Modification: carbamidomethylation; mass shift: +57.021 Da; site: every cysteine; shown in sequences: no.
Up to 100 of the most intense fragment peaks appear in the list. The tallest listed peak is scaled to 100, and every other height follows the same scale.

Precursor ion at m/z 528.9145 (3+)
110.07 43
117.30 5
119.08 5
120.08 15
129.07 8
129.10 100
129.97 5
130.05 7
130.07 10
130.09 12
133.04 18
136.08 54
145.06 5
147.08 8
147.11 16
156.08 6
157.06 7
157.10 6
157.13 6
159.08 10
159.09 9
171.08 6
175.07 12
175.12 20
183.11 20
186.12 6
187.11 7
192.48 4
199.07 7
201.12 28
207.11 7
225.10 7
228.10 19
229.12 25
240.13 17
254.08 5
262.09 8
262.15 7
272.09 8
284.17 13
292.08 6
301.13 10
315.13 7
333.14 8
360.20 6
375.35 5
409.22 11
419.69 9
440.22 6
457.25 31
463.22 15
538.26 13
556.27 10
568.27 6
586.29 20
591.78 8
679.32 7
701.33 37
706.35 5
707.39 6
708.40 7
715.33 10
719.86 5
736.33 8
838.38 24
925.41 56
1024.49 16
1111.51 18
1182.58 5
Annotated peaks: 925.41 (y_7); 136.08 (imm(Y)); 110.07 (imm(H)); 701.33 (y_5); 201.12 (a_2); 229.12 (b_2); 838.38 (y_6); 175.12 (y_1); 1111.51 (y_9); 1024.49 (y_8); 120.08 (imm(F)); 463.22 (y_7^2); 538.26 (y_4); 175.07 (internal-SS); 409.22 (y_3); 556.27 (y_9^2); 159.08 (internal-SA); 301.13 (internal-HY); 419.69 (y_6^2); 591.78 (y_10^2); 147.08 (internal-SS-28); 333.14 (internal-SSAS); 736.33 (y_13^2); 225.10 (internal-SH); 187.11 (internal-SV); 157.06 (internal-SS-18); 262.15 (y_2)
Best candidate: LDSSASVSHYEFSR, secure, 99%
Molecular formula: C68H101N19O25; Monoisotopic mass: 1583.7216 Da; Share of listed intensity explained: 51%; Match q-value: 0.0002; Order taken from the database: none

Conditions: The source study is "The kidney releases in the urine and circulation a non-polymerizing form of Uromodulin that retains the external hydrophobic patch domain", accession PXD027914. The sample was sourced from Homo sapiens. Cleaved with trypsin. MS/MS fragmentation: HCD.